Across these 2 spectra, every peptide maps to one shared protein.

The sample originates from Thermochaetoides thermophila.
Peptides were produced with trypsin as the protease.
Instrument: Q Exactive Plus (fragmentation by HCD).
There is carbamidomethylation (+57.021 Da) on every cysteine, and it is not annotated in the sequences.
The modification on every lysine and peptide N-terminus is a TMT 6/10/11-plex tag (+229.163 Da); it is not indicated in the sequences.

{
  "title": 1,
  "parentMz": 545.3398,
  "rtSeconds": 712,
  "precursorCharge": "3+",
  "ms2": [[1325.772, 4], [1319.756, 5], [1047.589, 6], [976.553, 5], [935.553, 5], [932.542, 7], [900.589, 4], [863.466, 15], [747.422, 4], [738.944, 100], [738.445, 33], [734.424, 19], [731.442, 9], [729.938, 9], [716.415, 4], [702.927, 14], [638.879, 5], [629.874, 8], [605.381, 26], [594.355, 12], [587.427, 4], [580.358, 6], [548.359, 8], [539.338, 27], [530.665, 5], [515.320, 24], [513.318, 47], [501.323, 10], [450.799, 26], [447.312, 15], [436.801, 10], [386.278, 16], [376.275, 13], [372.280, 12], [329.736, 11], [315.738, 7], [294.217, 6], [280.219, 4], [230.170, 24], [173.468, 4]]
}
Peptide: KALEEGTAK
Posterior probability: 0.99
Peaks accounted for: 230.170: tag ion | 294.217: b1^2 | 329.736: b2^2 | 376.275: y1 | 386.278: b3^2 | 447.312: y2 | 450.799: b4^2 | 515.320: b5^2 | 539.338: prec-H2O^3 | 548.359: y3 | 587.427: b1 | 594.355: b7^2 | 605.381: y4 | 629.874: b8^2 | 716.415: y5-H2O | 734.424: y5 | 863.466: y6 | 900.589: b4 | 976.553: y7 | 1047.589: y8

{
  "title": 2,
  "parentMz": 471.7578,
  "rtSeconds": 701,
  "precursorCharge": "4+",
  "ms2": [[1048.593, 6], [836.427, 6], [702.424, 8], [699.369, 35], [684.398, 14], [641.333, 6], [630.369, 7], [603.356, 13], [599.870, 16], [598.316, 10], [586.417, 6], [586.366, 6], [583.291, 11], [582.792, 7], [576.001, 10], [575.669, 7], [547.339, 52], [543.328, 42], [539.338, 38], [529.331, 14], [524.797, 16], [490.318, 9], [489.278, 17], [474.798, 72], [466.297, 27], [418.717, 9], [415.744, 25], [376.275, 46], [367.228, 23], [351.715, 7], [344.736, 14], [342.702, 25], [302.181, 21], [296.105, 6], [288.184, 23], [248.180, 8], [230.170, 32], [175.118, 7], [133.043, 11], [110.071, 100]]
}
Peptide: HVHVQFAHCYK
Posterior probability: 0.99
Peaks accounted for: 110.071: H immonium | 133.043: C(cam) immonium | 230.170: tag ion | 302.181: b3^2 | 351.715: b4^2 | 367.228: b1 | 376.275: y1 | 415.744: b5^2 | 418.717: y4^2 | 466.297: b2 | 489.278: b6^2 | 524.797: b7^2 | 539.338: y2 | 583.291: y7-NH3^2 | 603.356: b3 | 641.333: y8^2 | 699.369: y3 | 702.424: b4 | 836.427: y4 | 1048.593: b7

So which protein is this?
Saccharopine dehydrogenase [NAD(+), L-lysine-forming] (CTHT_0060440, G0SF14, Chaetomium thermophilum).

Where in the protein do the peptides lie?
HVHVQFAHCYK (88-98), KALEEGTAK (179-187).

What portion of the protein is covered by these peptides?
20 of its 392 residues (5%).